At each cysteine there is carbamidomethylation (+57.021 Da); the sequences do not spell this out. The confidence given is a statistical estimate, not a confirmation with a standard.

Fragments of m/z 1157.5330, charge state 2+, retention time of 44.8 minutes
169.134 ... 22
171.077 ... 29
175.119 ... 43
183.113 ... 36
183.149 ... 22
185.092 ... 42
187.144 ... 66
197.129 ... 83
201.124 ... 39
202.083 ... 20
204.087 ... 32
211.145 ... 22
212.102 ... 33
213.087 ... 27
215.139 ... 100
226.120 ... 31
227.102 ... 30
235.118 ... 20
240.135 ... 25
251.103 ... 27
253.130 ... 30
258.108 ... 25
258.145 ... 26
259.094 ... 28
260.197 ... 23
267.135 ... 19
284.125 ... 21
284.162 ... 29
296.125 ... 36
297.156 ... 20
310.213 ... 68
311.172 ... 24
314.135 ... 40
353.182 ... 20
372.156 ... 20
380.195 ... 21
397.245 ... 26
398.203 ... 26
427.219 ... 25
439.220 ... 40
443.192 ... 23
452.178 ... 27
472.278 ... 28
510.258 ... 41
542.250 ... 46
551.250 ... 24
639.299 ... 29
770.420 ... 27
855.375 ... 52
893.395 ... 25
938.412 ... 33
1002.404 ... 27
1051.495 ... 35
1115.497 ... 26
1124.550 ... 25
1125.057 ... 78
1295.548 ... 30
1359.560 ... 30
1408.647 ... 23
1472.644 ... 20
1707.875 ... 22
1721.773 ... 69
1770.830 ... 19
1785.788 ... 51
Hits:
#1 ITLSNPSELDELM[+15.9949]SEEAYEK 99%
Molecular formula: C98H156N22O40S
Precursor error: -2.4 ppm
Bonds covered: 10 of 19
From protein: Glycine cleavage system H protein (GCSH, A0ABI7WT39)
Protein's organism: Felis catus
Measured neutral mass: 2313.051 Da
Fragment assignments:
m/z 439.220: y3
m/z 510.258: y4
m/z 639.299: y5
m/z 855.375: y7
m/z 1002.404: y8
m/z 1115.497: y9
m/z 1359.560: y11
m/z 1472.644: y12
m/z 1785.788: y15
m/z 893.395: y15 2+
m/z 215.139: b2
m/z 258.145: y2-H2O
m/z 938.412: y8-CH4SO
m/z 1051.495: y9-CH4SO
m/z 1408.647: y12-CH4SO
m/z 1721.773: y15-CH4SO
m/z 197.129: b2-H2O
m/z 310.213: b3-H2O
m/z 397.245: b4-H2O
m/z 187.144: a2
m/z 296.125: int PSE-H2O
m/z 314.135: int PSE
m/z 427.219: int PSEL
m/z 542.250: int PSELD

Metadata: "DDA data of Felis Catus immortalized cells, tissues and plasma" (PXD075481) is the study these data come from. Sample species: Felis catus. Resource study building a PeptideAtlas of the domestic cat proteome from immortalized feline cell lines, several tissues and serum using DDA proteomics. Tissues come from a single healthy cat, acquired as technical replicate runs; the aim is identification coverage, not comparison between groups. Sample details: material: brain tissue; health: healthy. Proteins were subjected to digestion with trypsin. Note that the data were acquired on Q Exactive HF with HCD fragmentation.